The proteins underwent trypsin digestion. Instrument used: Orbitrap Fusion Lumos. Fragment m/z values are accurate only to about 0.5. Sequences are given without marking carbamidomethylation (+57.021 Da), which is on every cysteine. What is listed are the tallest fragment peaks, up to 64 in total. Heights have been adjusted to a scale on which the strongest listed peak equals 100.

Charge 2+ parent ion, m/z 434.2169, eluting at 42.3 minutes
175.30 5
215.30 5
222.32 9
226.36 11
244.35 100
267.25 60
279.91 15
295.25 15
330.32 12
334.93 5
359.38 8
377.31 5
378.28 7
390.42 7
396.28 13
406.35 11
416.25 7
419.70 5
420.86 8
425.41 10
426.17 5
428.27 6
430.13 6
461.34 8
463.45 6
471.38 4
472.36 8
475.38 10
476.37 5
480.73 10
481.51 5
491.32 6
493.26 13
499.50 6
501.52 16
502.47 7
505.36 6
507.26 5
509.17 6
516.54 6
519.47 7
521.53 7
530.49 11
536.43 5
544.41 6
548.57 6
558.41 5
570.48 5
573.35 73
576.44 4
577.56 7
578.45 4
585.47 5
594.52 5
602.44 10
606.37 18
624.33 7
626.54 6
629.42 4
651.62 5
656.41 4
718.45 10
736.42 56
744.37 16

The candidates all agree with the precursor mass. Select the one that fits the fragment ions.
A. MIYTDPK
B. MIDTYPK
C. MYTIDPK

The answer is C. Matched b and y ions by option: 5 for A, 4 for B and 9 for C.

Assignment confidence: 0.98
Ions assigned: [(244.35, "y2"), (359.38, "y3"), (472.36, "y4"), (573.35, "y5"), (736.42, "y6"), (295.25, "b2"), (396.28, "b3"), (624.33, "b5"), (226.36, "y2-H2O"), (718.45, "y6-H2O"), (378.28, "b3-H2O"), (491.32, "b4-H2O"), (606.37, "b5-H2O"), (267.25, "a2"), (425.41, "precursor-H2O 2+")]